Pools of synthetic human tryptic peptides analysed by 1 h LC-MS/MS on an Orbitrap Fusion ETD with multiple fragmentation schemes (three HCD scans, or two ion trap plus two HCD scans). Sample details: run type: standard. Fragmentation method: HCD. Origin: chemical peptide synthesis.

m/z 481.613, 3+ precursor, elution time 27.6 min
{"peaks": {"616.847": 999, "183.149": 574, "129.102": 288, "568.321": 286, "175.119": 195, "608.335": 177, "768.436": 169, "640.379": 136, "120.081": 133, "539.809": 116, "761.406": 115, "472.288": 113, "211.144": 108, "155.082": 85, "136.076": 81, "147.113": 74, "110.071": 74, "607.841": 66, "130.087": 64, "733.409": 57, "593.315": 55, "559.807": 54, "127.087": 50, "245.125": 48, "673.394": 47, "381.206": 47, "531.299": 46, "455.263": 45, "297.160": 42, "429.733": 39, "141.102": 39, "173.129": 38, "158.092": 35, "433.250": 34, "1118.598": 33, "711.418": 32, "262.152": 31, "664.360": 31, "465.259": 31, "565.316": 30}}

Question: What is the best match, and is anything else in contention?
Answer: PLPGPGRGAPAPLSR (99%)

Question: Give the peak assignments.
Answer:
| m/z | ion |
|---|---|
| 127.09 | PG-CO internal |
| 155.08 | PG internal |
| 158.09 | y1-NH3 |
| 175.12 | y1 |
| 183.15 | a2 |
| 211.14 | b2 |
| 245.13 | y2-NH3 |
| 262.15 | y2 |
| 455.26 | y4-NH3 |
| 465.26 | PGPGR internal |
| 472.29 | y4 |
| 531.30 | y11-NH3++ |
| 539.81 | y11++ |
| 559.81 | y12-NH3++ |
| 568.32 | y12++ |
| 607.84 | y13-H2O++ |
| 608.34 | y13-NH3++ |
| 616.85 | y13++ |
| 640.38 | y6 |
| 673.39 | y14++ |
| 711.42 | y7 |
| 768.44 | y8 |
| 1118.60 | y12-NH3 |

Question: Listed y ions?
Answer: y1, y2, y4, y6, y7, y8, y11, y12, y13 and y14.